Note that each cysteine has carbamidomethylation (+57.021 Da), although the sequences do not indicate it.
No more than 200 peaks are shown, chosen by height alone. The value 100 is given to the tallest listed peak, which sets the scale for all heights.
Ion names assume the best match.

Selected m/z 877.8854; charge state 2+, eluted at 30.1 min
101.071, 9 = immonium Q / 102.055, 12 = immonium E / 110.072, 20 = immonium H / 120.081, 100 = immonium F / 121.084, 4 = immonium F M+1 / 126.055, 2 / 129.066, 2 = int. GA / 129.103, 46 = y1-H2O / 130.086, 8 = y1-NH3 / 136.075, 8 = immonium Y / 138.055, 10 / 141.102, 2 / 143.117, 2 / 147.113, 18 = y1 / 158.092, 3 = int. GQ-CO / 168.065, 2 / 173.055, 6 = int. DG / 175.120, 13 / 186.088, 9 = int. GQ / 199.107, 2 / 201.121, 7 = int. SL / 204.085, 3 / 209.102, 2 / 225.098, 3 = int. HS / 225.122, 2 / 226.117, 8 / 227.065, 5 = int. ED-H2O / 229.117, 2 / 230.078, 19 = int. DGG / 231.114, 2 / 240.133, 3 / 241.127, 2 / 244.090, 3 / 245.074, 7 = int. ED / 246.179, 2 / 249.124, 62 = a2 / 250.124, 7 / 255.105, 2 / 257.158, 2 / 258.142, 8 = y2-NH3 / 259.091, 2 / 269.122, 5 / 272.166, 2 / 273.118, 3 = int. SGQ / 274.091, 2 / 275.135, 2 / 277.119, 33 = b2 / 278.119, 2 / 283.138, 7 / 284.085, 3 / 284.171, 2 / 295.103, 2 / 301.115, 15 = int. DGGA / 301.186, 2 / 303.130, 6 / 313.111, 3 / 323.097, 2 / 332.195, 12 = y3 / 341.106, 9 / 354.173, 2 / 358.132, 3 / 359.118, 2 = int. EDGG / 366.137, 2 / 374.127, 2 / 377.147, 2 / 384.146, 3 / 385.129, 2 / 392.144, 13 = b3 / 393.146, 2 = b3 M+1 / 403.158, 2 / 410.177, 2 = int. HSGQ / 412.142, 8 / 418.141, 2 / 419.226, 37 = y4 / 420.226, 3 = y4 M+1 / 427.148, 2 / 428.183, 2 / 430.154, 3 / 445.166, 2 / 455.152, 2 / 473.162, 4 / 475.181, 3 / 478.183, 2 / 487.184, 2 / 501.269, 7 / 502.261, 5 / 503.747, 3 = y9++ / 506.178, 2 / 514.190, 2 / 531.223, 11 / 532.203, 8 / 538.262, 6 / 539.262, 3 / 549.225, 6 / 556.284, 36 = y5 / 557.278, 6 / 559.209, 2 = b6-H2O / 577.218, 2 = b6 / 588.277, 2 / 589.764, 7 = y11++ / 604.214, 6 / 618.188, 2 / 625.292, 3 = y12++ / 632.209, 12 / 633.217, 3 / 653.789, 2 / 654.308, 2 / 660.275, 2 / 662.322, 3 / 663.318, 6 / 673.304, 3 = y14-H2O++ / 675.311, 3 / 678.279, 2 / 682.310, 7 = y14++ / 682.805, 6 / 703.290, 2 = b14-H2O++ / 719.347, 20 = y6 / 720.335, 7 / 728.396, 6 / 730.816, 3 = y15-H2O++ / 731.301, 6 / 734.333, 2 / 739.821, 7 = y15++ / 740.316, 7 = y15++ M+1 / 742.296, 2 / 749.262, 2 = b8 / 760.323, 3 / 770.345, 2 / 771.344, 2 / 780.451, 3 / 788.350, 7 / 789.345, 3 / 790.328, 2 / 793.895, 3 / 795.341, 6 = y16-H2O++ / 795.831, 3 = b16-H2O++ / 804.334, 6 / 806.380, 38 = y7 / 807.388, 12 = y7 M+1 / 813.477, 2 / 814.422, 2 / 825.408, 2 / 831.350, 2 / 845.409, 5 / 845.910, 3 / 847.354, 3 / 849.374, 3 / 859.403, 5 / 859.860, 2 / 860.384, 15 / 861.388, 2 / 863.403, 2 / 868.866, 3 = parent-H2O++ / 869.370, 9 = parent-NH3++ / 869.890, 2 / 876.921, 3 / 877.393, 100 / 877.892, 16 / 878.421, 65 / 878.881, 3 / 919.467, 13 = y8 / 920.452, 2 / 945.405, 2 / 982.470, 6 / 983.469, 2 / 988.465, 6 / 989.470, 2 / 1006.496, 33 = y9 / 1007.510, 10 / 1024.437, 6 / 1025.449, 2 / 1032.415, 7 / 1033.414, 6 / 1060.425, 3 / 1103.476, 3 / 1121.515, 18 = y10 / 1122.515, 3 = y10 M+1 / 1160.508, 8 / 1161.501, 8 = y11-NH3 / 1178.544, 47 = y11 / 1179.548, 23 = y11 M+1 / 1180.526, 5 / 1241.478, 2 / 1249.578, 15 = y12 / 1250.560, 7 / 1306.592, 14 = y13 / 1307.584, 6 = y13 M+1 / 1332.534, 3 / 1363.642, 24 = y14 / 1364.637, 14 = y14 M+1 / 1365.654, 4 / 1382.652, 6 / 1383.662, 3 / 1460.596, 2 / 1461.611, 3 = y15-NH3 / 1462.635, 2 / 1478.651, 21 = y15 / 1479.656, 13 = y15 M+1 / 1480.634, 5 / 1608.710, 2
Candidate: FEDGGAGDSLSYHSGQK
Estimated confidence: 0.99
Other contenders: none found
Mods: none; Chemical formula: C74H107N21O29; Calculated mass: 1753.7544 Da; Precursor error: +1.1 ppm; Explained intensity: 57%; Backbone bonds with an ion: 14 of 16; From protein: Microfibril-associated glycoprotein 4 (MFAP4, P55083); Location: 168-184; Measured neutral mass: 1753.756 Da; Stretches of unproven order: F1-E2, G15-Q16

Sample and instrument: organism=Homo sapiens. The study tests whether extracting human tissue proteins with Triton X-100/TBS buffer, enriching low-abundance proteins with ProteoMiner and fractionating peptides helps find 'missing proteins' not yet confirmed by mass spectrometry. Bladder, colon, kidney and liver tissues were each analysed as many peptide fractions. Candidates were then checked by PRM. Experimental condition: material: liver tissue; method: LC-MS/MS, Q Exactive HF. These are HCD spectra.